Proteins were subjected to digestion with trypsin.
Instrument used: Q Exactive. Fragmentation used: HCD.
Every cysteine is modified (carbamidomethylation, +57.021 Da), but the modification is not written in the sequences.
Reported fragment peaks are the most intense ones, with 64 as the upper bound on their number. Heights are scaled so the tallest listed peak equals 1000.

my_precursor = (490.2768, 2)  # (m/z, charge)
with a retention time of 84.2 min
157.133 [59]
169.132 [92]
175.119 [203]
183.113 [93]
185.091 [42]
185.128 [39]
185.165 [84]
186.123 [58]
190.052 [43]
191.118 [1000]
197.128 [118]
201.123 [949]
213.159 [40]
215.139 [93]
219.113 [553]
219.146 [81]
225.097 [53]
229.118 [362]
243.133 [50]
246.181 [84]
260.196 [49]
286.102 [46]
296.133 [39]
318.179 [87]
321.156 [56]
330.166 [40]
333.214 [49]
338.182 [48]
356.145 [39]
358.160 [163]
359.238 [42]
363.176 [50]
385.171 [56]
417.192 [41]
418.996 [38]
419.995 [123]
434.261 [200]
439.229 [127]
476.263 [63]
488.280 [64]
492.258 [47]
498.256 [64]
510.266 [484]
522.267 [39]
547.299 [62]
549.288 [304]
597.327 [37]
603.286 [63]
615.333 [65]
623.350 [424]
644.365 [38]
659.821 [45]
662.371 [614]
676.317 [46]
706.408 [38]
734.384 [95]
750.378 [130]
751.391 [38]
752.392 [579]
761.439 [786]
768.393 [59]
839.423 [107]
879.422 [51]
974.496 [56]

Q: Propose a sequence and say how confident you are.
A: AFVLDTSVK
Chance of being right: 0.99

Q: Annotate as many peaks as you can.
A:
mz,ion
191.118,a2
219.113,b2
246.181,y2
318.179,b3
330.166,LDT internal
333.214,y3
434.261,y4
549.288,y5
644.365,y6-H2O
662.371,y6
761.439,y7

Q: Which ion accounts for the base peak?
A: The peak at m/z 191.118 is a2: the first 2 residues (AF), charge 1+, minus CO.

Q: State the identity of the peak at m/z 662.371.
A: The peak at m/z 662.371 is assigned to y6, which represents the last 6 residues (LDTSVK), charge 1+.

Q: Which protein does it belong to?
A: ATP synthase subunit delta (atpH, O67527), residues 161 to 169.